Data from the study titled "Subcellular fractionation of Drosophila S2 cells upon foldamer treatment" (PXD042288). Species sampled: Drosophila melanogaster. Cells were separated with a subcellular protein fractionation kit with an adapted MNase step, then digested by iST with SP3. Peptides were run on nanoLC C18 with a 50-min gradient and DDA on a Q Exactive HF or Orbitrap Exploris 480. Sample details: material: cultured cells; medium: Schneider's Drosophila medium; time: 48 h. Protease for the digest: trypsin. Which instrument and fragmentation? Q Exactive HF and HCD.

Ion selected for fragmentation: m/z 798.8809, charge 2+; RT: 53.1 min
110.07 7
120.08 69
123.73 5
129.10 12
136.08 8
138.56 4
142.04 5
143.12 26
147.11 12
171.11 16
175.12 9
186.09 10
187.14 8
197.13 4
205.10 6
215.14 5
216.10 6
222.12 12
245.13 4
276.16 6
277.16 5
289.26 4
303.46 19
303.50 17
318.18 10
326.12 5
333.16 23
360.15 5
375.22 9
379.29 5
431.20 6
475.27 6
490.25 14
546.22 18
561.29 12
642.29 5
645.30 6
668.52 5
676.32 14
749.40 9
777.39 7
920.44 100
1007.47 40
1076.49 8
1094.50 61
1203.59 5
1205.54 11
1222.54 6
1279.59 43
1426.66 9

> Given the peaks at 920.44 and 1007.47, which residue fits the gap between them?
Observed 87.03, residue mass 87.03, matched to serine (S).

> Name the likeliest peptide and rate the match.
- GIFGQSSPFDADVEK [secure]

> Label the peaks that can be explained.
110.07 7 ?
120.08 69 immonium F
123.73 5 ?
129.10 12 y1-H2O+
136.08 8 ?
138.56 4 ?
142.04 5 ?
143.12 26 a2+
147.11 12 y1+
171.11 16 b2+
175.12 9 ?
186.09 10 internal GQ
187.14 8 ?
197.13 4 ?
205.10 6 internal FG
215.14 5 ?
216.10 6 internal QS
222.12 12 ?
245.13 4 internal PF
276.16 6 y2+
277.16 5 ?
289.26 4 ?
303.46 19 ?
303.50 17 ?
318.18 10 b3+
326.12 5 ?
333.16 23 internal FGQ
360.15 5 internal GQSS
375.22 9 ?
379.29 5 ?
431.20 6 ?
475.27 6 ?
490.25 14 y4+
546.22 18 internal PFDAD
561.29 12 y5+
642.29 5 ?
645.30 6 ?
668.52 5 ?
676.32 14 y6+
749.40 9 ?
777.39 7 ?
920.44 100 y8+
1007.47 40 y9+
1076.49 8 y10-H2O+
1094.50 61 y10+
1203.59 5 ?
1205.54 11 y11-NH3+
1222.54 6 b12+
1279.59 43 y12+
1426.66 9 y13+